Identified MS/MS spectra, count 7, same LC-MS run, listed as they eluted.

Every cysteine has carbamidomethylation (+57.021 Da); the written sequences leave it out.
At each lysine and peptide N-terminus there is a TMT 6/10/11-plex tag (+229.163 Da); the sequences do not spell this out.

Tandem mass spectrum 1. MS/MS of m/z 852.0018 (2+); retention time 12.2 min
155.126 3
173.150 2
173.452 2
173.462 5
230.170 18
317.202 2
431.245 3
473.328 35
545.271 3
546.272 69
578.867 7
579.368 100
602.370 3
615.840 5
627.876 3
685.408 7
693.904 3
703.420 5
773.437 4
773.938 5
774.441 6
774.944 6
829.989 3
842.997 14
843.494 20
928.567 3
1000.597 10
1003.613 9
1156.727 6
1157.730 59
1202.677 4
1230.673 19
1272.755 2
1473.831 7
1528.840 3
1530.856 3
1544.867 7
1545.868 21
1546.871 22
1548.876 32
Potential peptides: {"SNDPKTEPK": "99%"}
Precursor error: +1.2 ppm; Observed mass: 1701.989 Da; Residues the ladder does not order: P4-K5, P8-K9
Assignments: 473.328 y2, 602.370 y3, 703.420 y4, 1157.730 y6, 579.368 y6(2+), 1272.755 y7, 693.904 y8(2+), 317.202 b1, 431.245 b2, 546.272 b3, 1230.673 b7, 615.840 b7(2+), 685.408 y4-18, 627.876 y7-18(2+), 1202.677 a7, 842.997 precursor-18(2+), 843.494 precursor-17(2+), 230.170 whole tag

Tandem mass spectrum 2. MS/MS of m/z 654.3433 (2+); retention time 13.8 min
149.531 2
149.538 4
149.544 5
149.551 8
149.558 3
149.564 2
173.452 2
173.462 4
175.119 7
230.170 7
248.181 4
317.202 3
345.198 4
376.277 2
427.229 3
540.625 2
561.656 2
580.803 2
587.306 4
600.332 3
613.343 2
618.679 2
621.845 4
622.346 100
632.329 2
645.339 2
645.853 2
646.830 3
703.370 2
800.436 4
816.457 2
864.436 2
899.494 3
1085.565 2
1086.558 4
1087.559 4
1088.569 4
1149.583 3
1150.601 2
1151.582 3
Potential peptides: {"DM[Oxidation]LSTAPTAR": "90%"}
Precursor error: -2.6 ppm; Observed mass: 1306.672 Da; Residues the ladder does not order: S4-A6, P7-A9
Assignments: 175.119 y1, 703.370 y7, 816.457 y8, 345.198 b1, 864.436 b6, 427.229 y4-17, 899.494 y9-64, 587.306 b3-18, 800.436 b6-64, 317.202 a1, 622.346 precursor-64(2+), 645.339 precursor-18(2+), 230.170 whole tag

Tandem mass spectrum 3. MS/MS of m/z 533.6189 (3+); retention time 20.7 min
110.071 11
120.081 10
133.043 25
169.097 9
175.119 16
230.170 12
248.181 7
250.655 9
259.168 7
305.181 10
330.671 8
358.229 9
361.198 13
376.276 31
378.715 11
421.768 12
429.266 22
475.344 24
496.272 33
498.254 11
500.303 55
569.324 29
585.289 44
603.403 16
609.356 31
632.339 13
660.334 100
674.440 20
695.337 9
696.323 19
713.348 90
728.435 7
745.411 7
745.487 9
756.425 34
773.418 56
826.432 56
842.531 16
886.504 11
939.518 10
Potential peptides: {"QAACIIQSHWR": "99%"}
Precursor error: -0.1 ppm; Observed mass: 1597.835 Da; Residues the ladder does not order: none
Assignments: 175.119 y1, 361.198 y2, 498.254 y3, 585.289 y4, 713.348 y5, 826.432 y6, 939.518 y7, 358.229 b1, 429.266 b2, 500.303 b3, 660.334 b4, 773.418 b5, 886.504 b6, 695.337 y5-18, 696.323 y5-17, 632.339 a4, 110.071 immonium H, 133.043 immonium C(cam), 230.170 whole tag

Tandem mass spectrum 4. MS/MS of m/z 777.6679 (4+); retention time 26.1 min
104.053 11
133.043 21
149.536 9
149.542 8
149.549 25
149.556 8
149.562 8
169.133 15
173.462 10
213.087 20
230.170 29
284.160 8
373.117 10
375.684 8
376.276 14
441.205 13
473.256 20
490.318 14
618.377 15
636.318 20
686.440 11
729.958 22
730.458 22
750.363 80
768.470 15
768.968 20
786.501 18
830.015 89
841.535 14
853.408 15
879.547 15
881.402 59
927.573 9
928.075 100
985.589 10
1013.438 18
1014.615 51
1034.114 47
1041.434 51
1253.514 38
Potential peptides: {"DQYNMCPDPVSLSKPSVLQNK": "99%"}
Precursor error: +0.8 ppm; Observed mass: 3106.642 Da; Residues the ladder does not order: D1-Q2, P15-L18
Assignments: 376.276 y1, 490.318 y2, 618.377 y3, 1014.615 y7, 686.440 y8(2+), 729.958 y9(2+), 786.501 y10(2+), 830.015 y11(2+), 879.547 y12(2+), 928.075 y13(2+), 985.589 y14(2+), 1034.114 y15(2+), 473.256 b2, 636.318 b3, 750.363 b4, 881.402 b5, 1041.434 b6, 1253.514 b8, 853.408 a5, 1013.438 a6, 213.087 int. PD, 284.160 int. PVS, 373.117 int. CPD, 841.535 int. PVSLSK, 104.053 immonium M, 133.043 immonium C(cam), 230.170 whole tag, 730.458 y9(2+) iso1

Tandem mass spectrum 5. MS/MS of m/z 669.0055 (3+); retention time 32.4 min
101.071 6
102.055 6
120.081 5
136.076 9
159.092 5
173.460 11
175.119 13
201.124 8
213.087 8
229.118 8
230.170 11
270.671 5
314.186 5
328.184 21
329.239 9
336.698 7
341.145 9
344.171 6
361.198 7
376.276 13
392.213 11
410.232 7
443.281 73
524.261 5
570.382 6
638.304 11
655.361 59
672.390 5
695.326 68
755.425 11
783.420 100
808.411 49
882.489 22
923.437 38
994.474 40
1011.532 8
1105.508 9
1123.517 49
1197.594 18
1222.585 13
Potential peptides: {"VNPDQVEADIGNYWR": "99%"}
Precursor error: +2.1 ppm; Observed mass: 2003.995 Da; Residues the ladder does not order: P3-D4
Assignments: 175.119 y1, 361.198 y2, 524.261 y3, 638.304 y4, 695.326 y5, 808.411 y6, 923.437 y7, 994.474 y8, 1123.517 y9, 1222.585 y10, 329.239 b1, 443.281 b2, 655.361 b4, 783.420 b5, 882.489 b6, 1011.532 b7, 1197.594 b9, 344.171 y2-17, 1105.508 y9-18, 755.425 a5, 201.124 int. VE-28, 213.087 int. PD, 229.118 int. VE, 341.145 int. PDQ, 101.071 immonium Q, 102.055 immonium E, 136.076 immonium Y, 159.092 immonium W, 230.170 whole tag

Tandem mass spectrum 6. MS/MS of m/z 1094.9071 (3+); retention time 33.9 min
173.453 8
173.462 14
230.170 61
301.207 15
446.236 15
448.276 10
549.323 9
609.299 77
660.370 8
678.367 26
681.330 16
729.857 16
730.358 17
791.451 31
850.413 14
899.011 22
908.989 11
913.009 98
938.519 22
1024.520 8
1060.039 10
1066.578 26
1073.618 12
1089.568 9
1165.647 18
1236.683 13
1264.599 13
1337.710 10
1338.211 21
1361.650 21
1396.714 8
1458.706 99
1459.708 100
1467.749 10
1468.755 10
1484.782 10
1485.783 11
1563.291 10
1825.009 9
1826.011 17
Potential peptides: {"AFTELFQVACAKPPPLGLCDYPSSR": "99%"}
Precursor error: +0.4 ppm; Observed mass: 3281.699 Da; Residues the ladder does not order: P15-D20, P22-R25
Assignments: 446.236 y4, 609.299 y5, 1264.599 y11, 1361.650 y12, 681.330 y12(2+), 1458.706 y13, 729.857 y13(2+), 301.207 b1, 448.276 b2, 549.323 b3, 678.367 b4, 791.451 b5, 938.519 b6, 1066.578 b7, 1165.647 b8, 1236.683 b9, 1396.714 b10, 1467.749 b11, 1825.009 b12, 913.009 b12(2+), 1337.710 b20(2+), 660.370 int. ACAK, 230.170 whole tag, 730.358 y13(2+) iso1, 1338.211 b20(2+) iso1, 1459.708 y13 iso1, 1468.755 b11 iso1, 1826.011 b12 iso1

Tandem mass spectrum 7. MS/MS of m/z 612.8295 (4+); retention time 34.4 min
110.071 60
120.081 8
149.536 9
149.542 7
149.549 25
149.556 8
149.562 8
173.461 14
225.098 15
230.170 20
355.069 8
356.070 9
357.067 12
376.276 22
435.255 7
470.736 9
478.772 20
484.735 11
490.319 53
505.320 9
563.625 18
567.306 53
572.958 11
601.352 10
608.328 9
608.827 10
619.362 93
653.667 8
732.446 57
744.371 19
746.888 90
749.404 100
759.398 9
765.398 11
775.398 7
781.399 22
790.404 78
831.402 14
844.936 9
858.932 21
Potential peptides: {"GFLSDLRDMLDSHLENK": "99%"}
Precursor error: +0.2 ppm; Observed mass: 2447.289 Da; Residues the ladder does not order: G1-D5, L6-D8, M9-D11
Assignments: 376.276 y1, 490.319 y2, 619.362 y3, 732.446 y4, 435.255 y5(2+), 478.772 y6(2+), 749.404 b5, 567.306 b8(2+), 746.888 b11(2+), 790.404 b12(2+), 858.932 b13(2+), 572.958 b13(3+), 653.667 b15(3+), 601.352 y3-18, 781.399 b12-18(2+), 608.328 precursor-18(4+), 225.098 int. SH, 110.071 immonium H, 120.081 immonium F, 230.170 whole tag

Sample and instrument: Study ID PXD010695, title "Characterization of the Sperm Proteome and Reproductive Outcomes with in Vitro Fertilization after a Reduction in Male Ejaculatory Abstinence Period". Species of origin: Homo sapiens. Recorded for this sample: material: sperm from semen; clinical group: normal. Cleavage enzyme: trypsin. Fragmentation by HCD; spectra measured on Orbitrap Fusion.